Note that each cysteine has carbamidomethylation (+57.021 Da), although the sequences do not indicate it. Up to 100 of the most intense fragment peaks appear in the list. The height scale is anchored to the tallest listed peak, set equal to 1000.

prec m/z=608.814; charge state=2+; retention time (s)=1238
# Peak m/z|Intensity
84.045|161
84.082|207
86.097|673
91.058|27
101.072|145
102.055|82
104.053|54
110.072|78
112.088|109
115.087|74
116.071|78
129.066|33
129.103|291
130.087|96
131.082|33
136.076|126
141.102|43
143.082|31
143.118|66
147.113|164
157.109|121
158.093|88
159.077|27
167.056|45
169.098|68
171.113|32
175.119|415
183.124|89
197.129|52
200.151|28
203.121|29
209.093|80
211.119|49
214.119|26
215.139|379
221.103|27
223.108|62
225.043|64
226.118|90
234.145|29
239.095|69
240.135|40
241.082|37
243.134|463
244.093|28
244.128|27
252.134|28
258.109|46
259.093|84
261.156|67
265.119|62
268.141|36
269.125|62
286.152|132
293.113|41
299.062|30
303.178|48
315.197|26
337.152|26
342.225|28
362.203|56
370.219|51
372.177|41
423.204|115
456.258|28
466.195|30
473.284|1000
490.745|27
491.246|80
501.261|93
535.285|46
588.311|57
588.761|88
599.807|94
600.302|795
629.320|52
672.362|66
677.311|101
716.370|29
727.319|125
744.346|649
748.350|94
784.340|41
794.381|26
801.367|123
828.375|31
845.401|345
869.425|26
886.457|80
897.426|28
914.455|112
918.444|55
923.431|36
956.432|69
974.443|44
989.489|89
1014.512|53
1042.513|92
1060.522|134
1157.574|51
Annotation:
ion	m/z
y1 +R	175.119
y2 +Q	303.178
y4 +GL	473.284
y5 +D	588.311
y6 +Q	716.370
y8 +AM	918.444
y9 +A	989.489
y10 +A	1060.522
b4	370.219
b5 +M	501.261
b6 +Q	629.320
b7 +D	744.346
b8 +G	801.367
b9 +L	914.455
b10 +Q	1042.513
y1-H2O	157.109
y1-NH3	158.093
y2-NH3	286.152
y4-NH3	456.258
b2-NH3	211.119
b7-NH3	727.319
b8-NH3	784.340
b9-NH3	897.426
a2	200.151
a4	342.225
a9	886.457
a10	1014.512
p-H2O^2	599.807
p-NH3^2	600.302
AA-CO internal	115.087
AA internal	143.082
GL-CO internal	143.118
GL internal	171.113
AAA internal	214.119
QD internal	244.093
Imm-Q-NH3	84.045
Imm-L/I	86.097
Imm-Q	101.072
Imm-M	104.053
Imm-R-NH3	112.088
Proposed sequence: RAAAMQDGLQR
Conf.: 0.99
Alternatives: none in contention
PTMs: none
Matched intensity: 56%
Backbone bonds with an ion: 10 of 10
Protein match: Formimidoyltransferase-cyclodeaminase (FTCD, A0A671YZ77)
Location: 435-445
Taxon: Sparus aurata
Measured neutral mass: 1215.613 Da
Stretches of unproven order: none

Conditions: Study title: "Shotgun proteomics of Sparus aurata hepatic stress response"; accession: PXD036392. The origin of the sample is Sparus aurata. The proteins had been digested by trypsin. MS instrument: Q Exactive.